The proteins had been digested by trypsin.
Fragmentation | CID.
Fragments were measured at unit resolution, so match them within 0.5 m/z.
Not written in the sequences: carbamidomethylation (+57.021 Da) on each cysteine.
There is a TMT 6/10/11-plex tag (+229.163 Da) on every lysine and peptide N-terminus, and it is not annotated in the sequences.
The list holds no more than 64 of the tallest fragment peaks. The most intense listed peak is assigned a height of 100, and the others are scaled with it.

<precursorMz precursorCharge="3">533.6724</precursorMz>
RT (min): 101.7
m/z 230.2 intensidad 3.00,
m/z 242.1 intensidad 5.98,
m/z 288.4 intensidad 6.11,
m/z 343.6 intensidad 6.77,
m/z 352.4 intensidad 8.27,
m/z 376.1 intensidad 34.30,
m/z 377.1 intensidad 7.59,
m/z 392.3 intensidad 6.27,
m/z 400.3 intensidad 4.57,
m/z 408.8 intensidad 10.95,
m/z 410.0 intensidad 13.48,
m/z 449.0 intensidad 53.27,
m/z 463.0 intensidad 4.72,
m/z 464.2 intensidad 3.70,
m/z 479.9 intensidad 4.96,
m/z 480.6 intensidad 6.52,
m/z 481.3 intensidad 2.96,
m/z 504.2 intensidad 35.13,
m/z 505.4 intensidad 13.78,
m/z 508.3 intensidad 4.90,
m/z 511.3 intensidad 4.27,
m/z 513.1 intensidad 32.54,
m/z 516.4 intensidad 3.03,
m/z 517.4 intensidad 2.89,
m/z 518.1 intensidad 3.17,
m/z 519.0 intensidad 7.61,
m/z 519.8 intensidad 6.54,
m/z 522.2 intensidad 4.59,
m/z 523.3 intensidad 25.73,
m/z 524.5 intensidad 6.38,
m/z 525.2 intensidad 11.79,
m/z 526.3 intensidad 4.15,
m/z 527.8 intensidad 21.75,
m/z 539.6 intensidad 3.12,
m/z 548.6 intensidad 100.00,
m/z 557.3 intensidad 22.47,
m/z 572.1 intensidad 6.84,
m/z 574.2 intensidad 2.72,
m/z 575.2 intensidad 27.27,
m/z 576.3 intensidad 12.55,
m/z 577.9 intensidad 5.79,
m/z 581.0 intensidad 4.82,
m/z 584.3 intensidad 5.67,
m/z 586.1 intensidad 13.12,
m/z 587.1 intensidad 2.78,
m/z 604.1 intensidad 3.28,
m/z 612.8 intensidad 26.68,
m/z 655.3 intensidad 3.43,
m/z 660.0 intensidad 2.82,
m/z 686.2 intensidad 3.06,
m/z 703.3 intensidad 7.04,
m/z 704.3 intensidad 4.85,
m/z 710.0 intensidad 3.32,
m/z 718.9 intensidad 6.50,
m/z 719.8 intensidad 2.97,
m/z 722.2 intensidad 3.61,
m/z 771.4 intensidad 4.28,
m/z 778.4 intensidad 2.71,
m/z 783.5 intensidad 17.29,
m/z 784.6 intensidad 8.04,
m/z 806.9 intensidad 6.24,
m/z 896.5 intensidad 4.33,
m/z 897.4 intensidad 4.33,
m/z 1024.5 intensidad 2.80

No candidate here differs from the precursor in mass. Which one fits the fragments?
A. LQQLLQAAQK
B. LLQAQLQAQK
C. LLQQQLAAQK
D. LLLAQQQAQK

B - LLQAQLQAQK.

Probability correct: 0.99
Identified fragments: y4^2 (352.4); y1 (376.1); y1+i (377.1); b5^2 (392.3); y5^2 (408.8); b6^2 (449.0); y2 (504.2); y2+i (505.4); y7^2 (508.3); b7^2 (513.1); parent-H2O^3 (527.8); b8^2 (548.6); y3-H2O (557.3); y3 (575.2); y3+i (576.3); b3 (584.3); b9^2 (612.8); b4 (655.3); y4 (703.3); b5 (783.5); b5+i (784.6); b6 (896.5); b7 (1024.5)